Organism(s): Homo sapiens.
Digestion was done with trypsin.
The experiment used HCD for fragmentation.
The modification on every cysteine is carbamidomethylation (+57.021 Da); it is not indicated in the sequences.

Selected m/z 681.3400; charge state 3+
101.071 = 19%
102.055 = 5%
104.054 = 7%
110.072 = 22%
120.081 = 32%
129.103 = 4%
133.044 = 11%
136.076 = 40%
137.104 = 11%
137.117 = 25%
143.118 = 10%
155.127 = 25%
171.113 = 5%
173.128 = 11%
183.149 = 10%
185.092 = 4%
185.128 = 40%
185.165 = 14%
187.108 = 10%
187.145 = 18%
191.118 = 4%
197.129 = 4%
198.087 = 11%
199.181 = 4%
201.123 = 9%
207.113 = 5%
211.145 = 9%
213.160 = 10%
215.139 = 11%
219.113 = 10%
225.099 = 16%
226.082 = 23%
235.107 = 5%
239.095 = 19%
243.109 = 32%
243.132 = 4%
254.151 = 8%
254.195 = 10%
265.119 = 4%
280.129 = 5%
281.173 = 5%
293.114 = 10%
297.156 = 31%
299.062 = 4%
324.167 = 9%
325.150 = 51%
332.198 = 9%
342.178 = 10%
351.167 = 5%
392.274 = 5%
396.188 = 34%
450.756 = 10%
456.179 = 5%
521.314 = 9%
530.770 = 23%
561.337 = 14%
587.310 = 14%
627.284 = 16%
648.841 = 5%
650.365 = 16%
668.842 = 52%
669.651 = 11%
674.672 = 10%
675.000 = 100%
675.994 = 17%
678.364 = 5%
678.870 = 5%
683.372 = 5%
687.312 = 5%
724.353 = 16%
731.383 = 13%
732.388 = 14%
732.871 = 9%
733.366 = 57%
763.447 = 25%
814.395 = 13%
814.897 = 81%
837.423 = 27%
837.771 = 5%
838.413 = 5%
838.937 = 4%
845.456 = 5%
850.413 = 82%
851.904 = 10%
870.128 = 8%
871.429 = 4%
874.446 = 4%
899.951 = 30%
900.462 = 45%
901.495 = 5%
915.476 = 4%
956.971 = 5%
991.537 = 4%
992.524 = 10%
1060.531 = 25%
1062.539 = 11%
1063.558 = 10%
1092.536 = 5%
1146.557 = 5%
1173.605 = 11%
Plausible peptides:
1. QNVAYQ[Deamidated]YLCRLEEAKR, uncertain
Precursor neutral mass: 2040.998 Da
Ion assignments:
- a1, 101.07
- Imm-E, 102.06
- Imm-C(cam), 133.04
- Imm-Y, 136.08
- b2-H2O, 225.10
- b2-NH3, 226.08
- b2, 243.11
- b3-H2O, 324.17
- b3-NH3, 325.15
- b3, 342.18
- b4-NH3, 396.19
- b6-H2O, 687.31
- y14^2, 900.46